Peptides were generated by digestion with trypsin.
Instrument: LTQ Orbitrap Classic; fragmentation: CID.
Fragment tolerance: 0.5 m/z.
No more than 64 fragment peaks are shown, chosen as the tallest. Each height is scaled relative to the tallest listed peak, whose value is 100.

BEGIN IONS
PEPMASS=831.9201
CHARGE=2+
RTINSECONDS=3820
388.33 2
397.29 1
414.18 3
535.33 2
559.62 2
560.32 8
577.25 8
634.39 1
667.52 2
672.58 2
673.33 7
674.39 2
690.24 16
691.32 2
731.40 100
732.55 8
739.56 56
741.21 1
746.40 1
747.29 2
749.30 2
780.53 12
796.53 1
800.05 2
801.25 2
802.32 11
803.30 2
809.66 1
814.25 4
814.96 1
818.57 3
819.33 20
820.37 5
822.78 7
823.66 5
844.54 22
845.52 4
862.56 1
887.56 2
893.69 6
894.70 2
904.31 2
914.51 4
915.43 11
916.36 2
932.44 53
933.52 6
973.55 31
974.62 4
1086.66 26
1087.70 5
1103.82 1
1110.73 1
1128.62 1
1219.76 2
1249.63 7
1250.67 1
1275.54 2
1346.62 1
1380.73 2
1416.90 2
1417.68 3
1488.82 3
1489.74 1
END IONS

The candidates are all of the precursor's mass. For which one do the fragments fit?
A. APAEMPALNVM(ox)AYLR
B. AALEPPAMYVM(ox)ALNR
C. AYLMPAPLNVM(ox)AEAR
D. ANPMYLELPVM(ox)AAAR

Answer: D, ANPMYLELPVM(ox)AAAR.

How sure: 0.99
Peak assignments:
y4	388.33
b4	414.18
b5-NH3	560.32
b5	577.25
y6	634.39
b6-NH3	673.33
b6-NH3 iso1	674.39
b6	690.24
b6 iso1	691.32
y7	731.40
y7 iso1	732.55
y13²⁺	739.56
b7-NH3	802.32
b7-NH3 iso1	803.30
b7	819.33
b7 iso1	820.37
y8	844.54
y8 iso1	845.52
b8-H2O	914.51
b8-NH3	915.43
b8-NH3 iso1	916.36
b8	932.44
b8 iso1	933.52
y9	973.55
y9 iso1	974.62
y10	1086.66
y10 iso1	1087.70
b10	1128.62
y11	1249.63
y11 iso1	1250.67
b12	1346.62
b13	1417.68
b14	1488.82
b14 iso1	1489.74